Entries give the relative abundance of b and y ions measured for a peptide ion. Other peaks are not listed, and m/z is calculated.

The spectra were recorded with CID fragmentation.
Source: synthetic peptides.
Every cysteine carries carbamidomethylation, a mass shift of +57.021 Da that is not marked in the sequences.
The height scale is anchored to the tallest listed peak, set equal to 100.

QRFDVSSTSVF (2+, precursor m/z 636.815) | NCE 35
554.275 ... 100.0 = b10++
627.298 ... 86.9 = y6
540.266 ... 39.5 = y5
504.741 ... 36.8 = b9++
1008.474 ... 34.2 = b9
646.331 ... 23.7 = b5
265.155 ... 21.1 = y2
1107.543 ... 21.1 = b10
921.442 ... 18.4 = b8
733.363 ... 15.8 = b6
453.234 ... 10.5 = y4
547.262 ... 7.9 = b4
572.785 ... 7.9 = y10++
820.395 ... 7.9 = b7
285.167 ... 5.3 = b2
352.187 ... 5.3 = y3
461.225 ... 5.3 = b8++
432.235 ... 2.6 = b3
988.462 ... 2.6 = y9

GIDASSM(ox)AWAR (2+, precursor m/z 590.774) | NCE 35
824.372 ... 100.0 = y7
737.340 ... 80.0 = y6
505.722 ... 67.0 = y9++
935.393 ... 59.0 = b9
1010.436 ... 50.0 = y9
246.156 ... 49.0 = y2
432.235 ... 49.0 = y3
503.272 ... 41.0 = y4
895.409 ... 34.0 = y8
749.313 ... 33.0 = b8
286.140 ... 32.0 = b3
444.209 ... 30.0 = b5
1006.430 ... 30.0 = b10
650.308 ... 29.0 = y5
357.177 ... 27.0 = b4
678.276 ... 14.0 = b7
175.119 ... 10.0 = y1
531.241 ... 10.0 = b6
171.113 ... 4.0 = b2
412.690 ... 4.0 = y7++
448.208 ... 4.0 = y8++
562.264 ... 2.0 = y10++
325.658 ... 1.0 = y5++

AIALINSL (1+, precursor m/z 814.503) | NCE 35
683.409 ... 100.0 = b7
482.334 ... 89.0 = b5
369.250 ... 84.0 = b4
596.377 ... 38.0 = b6
559.345 ... 25.0 = y5
630.382 ... 24.0 = y6
446.261 ... 19.0 = y4
256.166 ... 15.0 = b3
333.177 ... 5.0 = y3

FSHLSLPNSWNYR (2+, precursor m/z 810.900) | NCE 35
936.432 ... 100.0 = y7
1136.548 ... 51.0 = y9
693.849 ... 46.0 = y11++
685.367 ... 44.0 = b6
1049.516 ... 20.0 = y8
1249.632 ... 14.0 = y10
372.167 ... 12.0 = b3
485.251 ... 11.0 = b4
572.283 ... 9.0 = b5
737.365 ... 5.0 = y12++
782.420 ... 5.0 = b7
725.337 ... 4.0 = y5
338.182 ... 3.0 = y2
452.225 ... 3.0 = y3
638.305 ... 3.0 = y4
1169.574 ... 3.0 = b10
723.844 ... 2.0 = b12++
839.379 ... 2.0 = y6
896.462 ... 1.0 = b8
983.495 ... 1.0 = b9
1283.617 ... 1.0 = b11
1446.680 ... 1.0 = b12

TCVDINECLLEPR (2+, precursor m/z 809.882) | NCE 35
1030.499 ... 100.0 = y8
272.172 ... 96.0 = y2
401.214 ... 83.0 = y3
1347.592 ... 74.0 = b11
1218.549 ... 58.0 = b10
1258.610 ... 50.0 = y10
787.413 ... 42.0 = y6
1357.678 ... 34.0 = y11
514.298 ... 29.0 = y4
916.456 ... 29.0 = y7
1143.583 ... 21.0 = y9
627.382 ... 20.0 = y5
589.265 ... 18.0 = b5
476.181 ... 16.0 = b4
1105.465 ... 14.0 = b9
262.086 ... 11.0 = b2
832.351 ... 11.0 = b7
361.154 ... 8.0 = b3
515.753 ... 7.0 = y8++
703.308 ... 7.0 = b6
992.381 ... 6.0 = b8
572.295 ... 3.0 = y9++
679.343 ... 3.0 = y11++
759.358 ... 3.0 = y12++
1444.645 ... 1.0 = b12

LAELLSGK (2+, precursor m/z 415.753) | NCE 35
404.250 ... 100.0 = y4
717.414 ... 100.0 = y7
314.171 ... 66.7 = b3
517.334 ... 66.7 = y5
204.134 ... 33.3 = y2

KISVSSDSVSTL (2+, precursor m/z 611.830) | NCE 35
903.478 ... 100.0 = b9
990.510 ... 50.0 = b10
428.287 ... 31.0 = b4
795.373 ... 30.0 = y8
233.150 ... 27.0 = y2
546.283 ... 25.0 = b11++
602.351 ... 25.0 = b6
320.182 ... 19.0 = y3
515.319 ... 17.0 = b5
1091.558 ... 15.0 = b11
717.378 ... 13.0 = b7
804.410 ... 12.0 = b8
506.282 ... 11.0 = y5
981.474 ... 10.0 = y10
708.341 ... 9.0 = y7
894.441 ... 8.0 = y9
452.243 ... 5.0 = b9++
242.186 ... 4.0 = b2
329.218 ... 4.0 = b3
419.250 ... 3.0 = y4
495.759 ... 3.0 = b10++
621.309 ... 2.0 = y6
1094.558 ... 1.0 = y11

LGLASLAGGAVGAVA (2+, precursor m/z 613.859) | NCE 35
1038.594 ... 100.0 = b13
555.350 ... 84.0 = b6
910.536 ... 48.0 = b11
601.330 ... 40.0 = y8
672.367 ... 32.0 = y9
626.387 ... 28.0 = b7
811.467 ... 28.0 = b10
416.250 ... 20.0 = y5
317.182 ... 16.0 = y4
544.309 ... 16.0 = y7
683.409 ... 16.0 = b8
872.484 ... 16.0 = y11
967.557 ... 16.0 = b12
355.234 ... 12.0 = b4
487.287 ... 12.0 = y6
785.452 ... 12.0 = y10
189.123 ... 8.0 = y2
740.430 ... 8.0 = b9
1113.626 ... 8.0 = y14
260.160 ... 4.0 = y3
284.197 ... 4.0 = b3
442.266 ... 4.0 = b5
943.521 ... 4.0 = y12